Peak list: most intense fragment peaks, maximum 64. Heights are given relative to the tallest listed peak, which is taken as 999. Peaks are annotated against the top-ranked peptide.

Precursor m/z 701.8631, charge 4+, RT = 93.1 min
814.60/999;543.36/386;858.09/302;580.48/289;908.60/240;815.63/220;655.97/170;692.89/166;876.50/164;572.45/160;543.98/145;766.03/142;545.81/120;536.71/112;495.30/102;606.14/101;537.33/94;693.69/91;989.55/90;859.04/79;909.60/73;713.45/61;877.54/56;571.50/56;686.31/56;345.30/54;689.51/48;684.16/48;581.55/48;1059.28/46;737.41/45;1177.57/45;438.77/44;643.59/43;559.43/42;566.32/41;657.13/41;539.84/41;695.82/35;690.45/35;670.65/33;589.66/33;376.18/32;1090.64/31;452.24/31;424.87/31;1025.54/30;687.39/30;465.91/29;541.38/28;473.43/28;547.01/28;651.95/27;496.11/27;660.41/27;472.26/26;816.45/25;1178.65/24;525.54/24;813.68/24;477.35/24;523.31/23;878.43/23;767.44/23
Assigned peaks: 689.51 (y4) | 655.97 (y9++) | 737.41 (y10++) | 766.03 (y11++) | 814.60 (y12++) | 543.36 (y12+++) | 858.09 (y13++) | 572.45 (y13+++) | 606.14 (y14+++) | 472.26 (b2) | 559.43 (b3) | 713.45 (b5) | 876.50 (b6) | 1090.64 (b8) | 545.81 (b8++) | 1177.57 (b9) | 541.38 (b3-H2O) | 495.30 (y6++ or b7++) | 908.60 (y14++ or b15++) | 989.55 (y6 or b7) | 877.54 (b6 13C) | 1178.65 (b9 13C)
Best candidate: (+229.16)-IESPGYLTSPGYPHSYHPSEK(+229.16)
Confidence: high
Could also be: n/a
Modifications: a TMT 6/10/11-plex tag on the N-terminus and a TMT 6/10/11-plex tag on K21
Matched intensity: 58%
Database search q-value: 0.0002
Protein's organism: Homo sapiens
Measured neutral mass: 2803.423 Da

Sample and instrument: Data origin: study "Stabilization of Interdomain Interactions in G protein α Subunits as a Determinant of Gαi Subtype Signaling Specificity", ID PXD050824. Species of origin: Homo sapiens. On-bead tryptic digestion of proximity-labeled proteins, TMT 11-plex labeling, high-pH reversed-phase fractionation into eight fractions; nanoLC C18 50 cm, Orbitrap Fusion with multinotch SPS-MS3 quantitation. Protein digestion was performed with trypsin. The peptide ions were fragmented by CID; the mass spectrometer was Orbitrap Fusion. Fragment m/z values are accurate only to about 0.5.